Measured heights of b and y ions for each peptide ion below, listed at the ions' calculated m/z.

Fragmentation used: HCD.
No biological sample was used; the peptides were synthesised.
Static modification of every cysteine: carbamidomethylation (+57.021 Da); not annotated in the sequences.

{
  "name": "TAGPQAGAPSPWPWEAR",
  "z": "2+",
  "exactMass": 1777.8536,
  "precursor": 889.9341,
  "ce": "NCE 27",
  "mz": [175.119, 230.114, 246.156, 375.199, 455.225, 526.262, 561.278, 583.283, 654.321, 658.331, 775.381, 803.892, 838.405, 839.410, 844.410, 941.463, 1028.495, 1121.537, 1125.548, 1196.585, 1253.606, 1324.643, 1452.702],
  "h": [3.0, 1.0, 7.0, 2.0, 4.0, 8.0, 2.0, 3.0, 12.0, 27.0, 16.0, 13.0, 3.0, 1.0, 2.0, 15.0, 4.0, 5.0, 100.0, 13.0, 44.0, 18.0, 2.0],
  "label": ["y1", "b3", "y2", "y3", "b5", "b6", "y4", "b7", "b8", "y5", "y14 2+", "y15 2+", "b10", "y16 2+", "y6", "y7", "y8", "b12", "y9", "y10", "y11", "y12", "y13"]
}

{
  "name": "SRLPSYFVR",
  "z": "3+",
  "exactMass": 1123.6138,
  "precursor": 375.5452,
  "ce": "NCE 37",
  "mz": [175.119, 244.140, 274.187, 357.224, 421.256, 454.277, 541.309, 584.319, 671.351, 704.373],
  "h": [79.0, 83.0, 51.0, 80.0, 100.0, 2.0, 38.0, 30.0, 18.0, 3.0],
  "label": ["y1", "b2", "y2", "b3", "y3", "b4", "b5", "y4", "y5", "b6"]
}

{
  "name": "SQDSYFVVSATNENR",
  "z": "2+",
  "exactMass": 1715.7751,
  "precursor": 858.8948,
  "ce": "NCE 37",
  "mz": [175.119, 216.098, 289.162, 331.125, 418.157, 418.204, 532.247, 581.220, 633.295, 704.332, 791.364, 890.433, 989.501, 1136.569, 1299.633, 1386.665, 1501.692],
  "h": [23.0, 58.0, 32.0, 31.0, 10.0, 5.0, 9.0, 7.0, 19.0, 27.0, 89.0, 100.0, 74.0, 75.0, 19.0, 15.0, 14.0],
  "label": ["y1", "b2", "y2", "b3", "b4", "y3", "y4", "b5", "y5", "y6", "y7", "y8", "y9", "y10", "y11", "y12", "y13"]
}

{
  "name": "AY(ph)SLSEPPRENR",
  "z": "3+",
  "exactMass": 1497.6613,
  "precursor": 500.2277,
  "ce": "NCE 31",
  "mz": [175.119, 289.162, 315.074, 336.183, 384.709, 402.106, 449.230, 492.746, 515.190, 549.289, 592.805, 714.319, 768.411],
  "h": [3.0, 7.0, 19.0, 1.0, 49.0, 10.0, 5.0, 31.0, 1.0, 19.0, 100.0, 22.0, 3.0],
  "label": ["y1", "y2", "b2", "y5 2+", "y6 2+", "b3", "y7 2+", "y8 2+", "b4", "y9 2+", "y10 2+", "y11 2+", "y6"]
}

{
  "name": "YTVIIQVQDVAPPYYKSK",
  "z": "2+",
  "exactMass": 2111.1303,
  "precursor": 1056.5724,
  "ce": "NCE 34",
  "mz": [147.113, 234.145, 265.118, 362.240, 364.187, 477.271, 525.303, 590.355, 688.366, 785.419, 882.472, 953.509, 1052.578, 1167.604, 1295.663, 1394.731, 1522.790, 1635.874, 1848.027],
  "h": [4.0, 6.0, 10.0, 3.0, 23.0, 15.0, 6.0, 4.0, 4.0, 8.0, 100.0, 16.0, 8.0, 8.0, 9.0, 11.0, 11.0, 7.0, 3.0],
  "label": ["y1", "y2", "b2", "y3", "b3", "b4", "y4", "b5", "y5", "y6", "y7", "y8", "y9", "y10", "y11", "y12", "y13", "y14", "y16"]
}

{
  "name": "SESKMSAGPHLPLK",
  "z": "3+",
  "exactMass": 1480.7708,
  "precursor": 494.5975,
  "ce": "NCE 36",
  "mz": [147.113, 217.082, 260.197, 304.114, 304.200, 352.726, 357.250, 381.237, 389.674, 416.756, 432.209, 438.200, 460.272, 470.334, 506.729, 525.792, 563.271, 589.839, 607.393, 633.355, 650.281, 668.340, 704.445, 761.467, 778.340, 832.504, 875.393, 919.536, 1012.452, 1050.576, 1125.536],
  "h": [85.0, 67.0, 26.0, 8.0, 9.0, 10.0, 90.0, 10.0, 2.0, 9.0, 9.0, 2.0, 14.0, 31.0, 100.0, 12.0, 43.0, 7.0, 9.0, 10.0, 3.0, 2.0, 12.0, 20.0, 34.0, 14.0, 9.0, 33.0, 8.0, 23.0, 3.0],
  "label": ["y1", "b2", "y2", "b3", "y5 2+", "y6 2+", "y3", "y7 2+", "b8 2+", "y8 2+", "b4", "b9 2+", "y9 2+", "y4", "b10 2+", "y10 2+", "b11 2+", "y11 2+", "y5", "y12 2+", "b6", "b13 2+", "y6", "y7", "b8", "y8", "b9", "y9", "b10", "y10", "b11"]
}

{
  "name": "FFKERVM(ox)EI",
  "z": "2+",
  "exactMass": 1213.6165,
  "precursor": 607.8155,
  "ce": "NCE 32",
  "mz": [132.102, 261.145, 295.144, 354.695, 408.180, 423.239, 460.747, 477.747, 534.281, 542.268, 552.282, 663.349, 708.383, 792.392, 920.487, 954.487, 1067.555, 1083.529],
  "h": [5.0, 2.0, 15.0, 2.0, 7.0, 3.0, 43.0, 14.0, 37.0, 18.0, 4.0, 14.0, 9.0, 56.0, 100.0, 11.0, 20.0, 5.0],
  "label": ["y1", "y2", "b2", "b5 2+", "y3", "b3", "y7 2+", "b7 2+", "y8 2+", "b8 2+", "b4", "y5", "b5", "y6", "y7", "b7", "y8", "b8"]
}

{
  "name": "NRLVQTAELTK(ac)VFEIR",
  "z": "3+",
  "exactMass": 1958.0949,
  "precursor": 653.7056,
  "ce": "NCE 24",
  "mz": [175.119, 242.156, 271.151, 288.203, 356.709, 392.227, 417.246, 456.749, 467.771, 483.304, 513.291, 563.814, 564.314, 611.362, 648.867, 663.382, 698.401, 712.410, 771.936, 783.447, 833.488, 836.457, 912.490, 934.536, 1025.574, 1126.621, 1176.662, 1296.727],
  "h": [22.0, 2.0, 2.0, 29.0, 10.0, 13.0, 50.0, 28.0, 23.0, 12.0, 15.0, 19.0, 100.0, 17.0, 17.0, 87.0, 22.0, 16.0, 5.0, 25.0, 53.0, 4.0, 65.0, 93.0, 29.0, 21.0, 17.0, 6.0],
  "label": ["y1", "b4 2+", "b2", "y2", "b6 2+", "b7 2+", "y3", "b8 2+", "y7 2+", "b4", "b9 2+", "b10 2+", "y4", "b5", "b11 2+", "y5", "b12 2+", "b6", "b13 2+", "b7", "y6", "b14 2+", "b8", "y7", "b9", "b10", "y9", "b11"]
}

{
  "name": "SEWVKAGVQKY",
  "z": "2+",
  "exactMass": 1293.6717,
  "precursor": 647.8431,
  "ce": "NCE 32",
  "mz": [182.081, 217.082, 310.176, 397.232, 403.161, 438.235, 446.766, 502.230, 539.806, 594.325, 604.327, 665.362, 701.362, 758.383, 793.457, 857.452, 892.525, 985.510, 1078.604],
  "h": [14.0, 54.0, 62.0, 5.0, 100.0, 10.0, 3.0, 25.0, 50.0, 21.0, 8.0, 27.0, 22.0, 20.0, 83.0, 21.0, 49.0, 23.0, 32.0],
  "label": ["y1", "b2", "y2", "y7 2+", "b3", "y3", "y8 2+", "b4", "y9 2+", "y5", "y10 2+", "y6", "b6", "b7", "y7", "b8", "y8", "b9", "y9"]
}

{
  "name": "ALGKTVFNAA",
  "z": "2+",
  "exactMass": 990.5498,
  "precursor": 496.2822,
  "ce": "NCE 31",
  "mz": [161.092, 185.128, 242.150, 275.135, 370.245, 416.240, 422.203, 451.758, 471.293, 570.361, 717.429, 807.436, 831.472, 902.509],
  "h": [78.0, 100.0, 4.0, 8.0, 10.0, 15.0, 5.0, 10.0, 11.0, 36.0, 77.0, 71.0, 64.0, 9.0],
  "label": ["y2", "b2", "b3", "y3", "b4", "b8 2+", "y4", "b9 2+", "b5", "b6", "b7", "y8", "b8", "b9"]
}

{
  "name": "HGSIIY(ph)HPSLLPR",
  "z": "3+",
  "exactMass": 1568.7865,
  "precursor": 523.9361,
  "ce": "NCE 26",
  "mz": [175.119, 195.088, 272.172, 282.120, 341.716, 385.256, 395.204, 410.245, 444.692, 498.340, 508.288, 531.760, 536.734, 585.372, 588.302, 593.276, 644.844, 649.818, 682.425, 688.360, 716.871, 751.317, 819.484, 888.376, 1062.513],
  "h": [7.0, 29.0, 12.0, 3.0, 85.0, 8.0, 4.0, 10.0, 68.0, 13.0, 3.0, 13.0, 7.0, 19.0, 12.0, 7.0, 16.0, 14.0, 100.0, 44.0, 87.0, 24.0, 9.0, 33.0, 9.0],
  "label": ["y1", "b2", "y2", "b3", "y6 2+", "y3", "b4", "y7 2+", "b7 2+", "y4", "b5", "y8 2+", "b9 2+", "y5", "y9 2+", "b10 2+", "y10 2+", "b11 2+", "y6", "y11 2+", "y12 2+", "b6", "y7", "b7", "y8"]
}

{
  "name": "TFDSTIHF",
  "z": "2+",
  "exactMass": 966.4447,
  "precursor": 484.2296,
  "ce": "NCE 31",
  "mz": [166.086, 249.123, 303.145, 364.150, 416.229, 517.277, 604.309, 719.336, 866.404],
  "h": [7.0, 12.0, 100.0, 5.0, 8.0, 4.0, 19.0, 65.0, 8.0],
  "label": ["y1", "b2", "y2", "b3", "y3", "y4", "y5", "y6", "y7"]
}